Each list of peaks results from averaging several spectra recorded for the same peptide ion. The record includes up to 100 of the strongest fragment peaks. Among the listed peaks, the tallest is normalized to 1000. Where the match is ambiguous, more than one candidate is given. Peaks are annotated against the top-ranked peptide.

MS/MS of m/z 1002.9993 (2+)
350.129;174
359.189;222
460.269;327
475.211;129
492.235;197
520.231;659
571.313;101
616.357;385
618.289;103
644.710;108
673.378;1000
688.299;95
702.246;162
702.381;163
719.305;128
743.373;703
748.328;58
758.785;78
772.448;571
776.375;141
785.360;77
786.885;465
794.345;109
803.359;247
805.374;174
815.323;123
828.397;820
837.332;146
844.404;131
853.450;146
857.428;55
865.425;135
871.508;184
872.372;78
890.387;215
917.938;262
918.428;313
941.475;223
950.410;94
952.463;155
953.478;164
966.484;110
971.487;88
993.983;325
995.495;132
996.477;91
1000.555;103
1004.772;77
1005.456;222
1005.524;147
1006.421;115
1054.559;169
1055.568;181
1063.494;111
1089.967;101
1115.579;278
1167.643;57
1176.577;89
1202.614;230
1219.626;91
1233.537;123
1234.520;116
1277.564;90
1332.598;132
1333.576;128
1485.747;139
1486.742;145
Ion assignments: y4 = 460.27; y6 = 616.36; y7 = 673.38; y8 = 772.45; y9 = 871.51; y10 = 1000.56; y11 = 1115.58; y12 = 1202.61; y14 = 1485.75; y14²⁺ = 743.37; y15²⁺ = 786.89; y16²⁺ = 844.40; y17²⁺ = 917.94; b5 = 520.23; b7 = 803.36; b8 = 890.39; b11 = 1233.54; b12 = 1332.60; b7-H2O = 785.36; b8-H2O = 872.37; a5 = 492.24; p-H2O²⁺ = 993.98; int. FDS = 350.13; y17²⁺ 13C = 918.43; b11 13C = 1234.52; y14 13C = 1486.74
Interpretation: GLFDSPWSDEVVGGVELAK
Reliability: high
Mods: none | Elemental formula: C91H137N21O30 | Calculated mass: 2003.9840 Da | Share of listed intensity explained: 57% | Cleavages seen: 12 of 18

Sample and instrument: Taxon: Zea mays. Peptides were fragmented with CID.